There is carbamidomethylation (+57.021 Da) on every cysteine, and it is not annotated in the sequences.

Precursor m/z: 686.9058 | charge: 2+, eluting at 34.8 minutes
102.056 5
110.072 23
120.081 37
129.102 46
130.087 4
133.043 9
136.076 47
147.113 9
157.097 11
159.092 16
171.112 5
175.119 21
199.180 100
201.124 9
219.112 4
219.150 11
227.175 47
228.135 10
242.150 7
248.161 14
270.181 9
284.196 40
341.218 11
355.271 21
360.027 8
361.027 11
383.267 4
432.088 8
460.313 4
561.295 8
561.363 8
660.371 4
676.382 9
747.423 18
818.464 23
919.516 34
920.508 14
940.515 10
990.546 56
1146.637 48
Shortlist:
* LIGVATAADTLVTK (99%)
Monoisotopic mass: 1371.7973 Da
Precursor error: -0.2 ppm
Matched intensity: 69%
Bonds covered: 11 of 13
Taxon: Homo sapiens
Precursor neutral mass: 1371.797 Da
Interpreted peaks:
102.056 5 none
110.072 23 none
120.081 37 none
129.102 46 y1-H2O
130.087 4 y1-NH3
133.043 9 none
136.076 47 none
147.113 9 y1
157.097 11 internal GV
159.092 16 none
171.112 5 internal IG
175.119 21 none
199.180 100 a2
201.124 9 internal VT
219.112 4 none
219.150 11 none
227.175 47 b2
228.135 10 internal GVA
242.150 7 none
248.161 14 y2
270.181 9 internal IGV
284.196 40 b3
341.218 11 internal IGVA
355.271 21 a4
360.027 8 none
361.027 11 none
383.267 4 b4
432.088 8 none
460.313 4 y4
561.295 8 none
561.363 8 y5
660.371 4 none
676.382 9 y6
747.423 18 y7
818.464 23 y8
919.516 34 y9
920.508 14 none
940.515 10 none
990.546 56 y10
1146.637 48 y12

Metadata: Material from Homo sapiens was analysed. Experimental condition: run type: fraction series; strain: Hep3B; material: cells; health: hepatocellular carcinoma; method: Q Exactive, data-dependent LC-MS/MS; fraction: fraction 12. Fragment ions were generated by HCD.